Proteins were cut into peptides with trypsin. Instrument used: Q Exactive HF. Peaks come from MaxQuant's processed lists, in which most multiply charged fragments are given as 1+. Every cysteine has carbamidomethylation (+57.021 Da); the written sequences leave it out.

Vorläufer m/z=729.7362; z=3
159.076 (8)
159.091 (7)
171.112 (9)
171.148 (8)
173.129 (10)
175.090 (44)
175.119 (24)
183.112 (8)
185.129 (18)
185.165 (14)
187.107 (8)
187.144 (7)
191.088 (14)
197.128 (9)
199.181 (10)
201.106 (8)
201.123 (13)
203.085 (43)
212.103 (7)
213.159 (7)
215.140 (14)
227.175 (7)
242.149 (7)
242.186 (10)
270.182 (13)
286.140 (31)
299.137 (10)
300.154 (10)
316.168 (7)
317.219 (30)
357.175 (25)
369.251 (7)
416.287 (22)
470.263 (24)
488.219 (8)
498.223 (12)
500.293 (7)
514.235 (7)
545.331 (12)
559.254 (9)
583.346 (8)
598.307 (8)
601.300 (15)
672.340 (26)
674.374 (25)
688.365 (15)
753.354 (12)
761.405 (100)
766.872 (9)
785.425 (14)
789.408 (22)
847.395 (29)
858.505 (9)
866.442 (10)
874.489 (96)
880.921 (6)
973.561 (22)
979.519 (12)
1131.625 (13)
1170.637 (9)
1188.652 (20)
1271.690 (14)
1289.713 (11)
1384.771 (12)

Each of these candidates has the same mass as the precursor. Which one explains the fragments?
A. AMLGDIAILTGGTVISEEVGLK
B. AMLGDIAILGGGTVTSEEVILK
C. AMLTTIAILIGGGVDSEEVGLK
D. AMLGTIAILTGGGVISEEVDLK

A = AMLGDIAILTGGTVISEEVGLK. Number of matched b and y ions: 15 for A, 9 for B, 7 for C and 2 for D.

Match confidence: 0.99
Annotation: 317.219 = y3, 416.287 = y4, 545.331 = y5, 674.374 = y6, 761.405 = y7, 874.489 = y8, 973.561 = y9, 1131.625 = y11, 1188.652 = y12, 203.085 = b2, 316.168 = b3, 488.219 = b5, 601.300 = b6, 672.340 = b7, 785.425 = b8, 242.186 = y2-H2O, 1170.637 = y12-H2O, 1271.690 = y13-H2O, 1384.771 = y14-H2O, 175.090 = a2, 159.076 = int TG, 171.112 = int LG, 173.129 = int TV-CO, 183.112 = int TV-H2O, 185.129 = int IA, 185.165 = int VI-CO, 187.144 = int LT-CO, 197.128 = int LT-H2O, 199.181 = int IL-CO, 201.123 = int TV, 213.159 = int VI, 215.140 = int LT, 227.175 = int IL, 270.182 = int VGL, 286.140 = int LGD, 300.154 = int DIA, 357.175 = int GDIA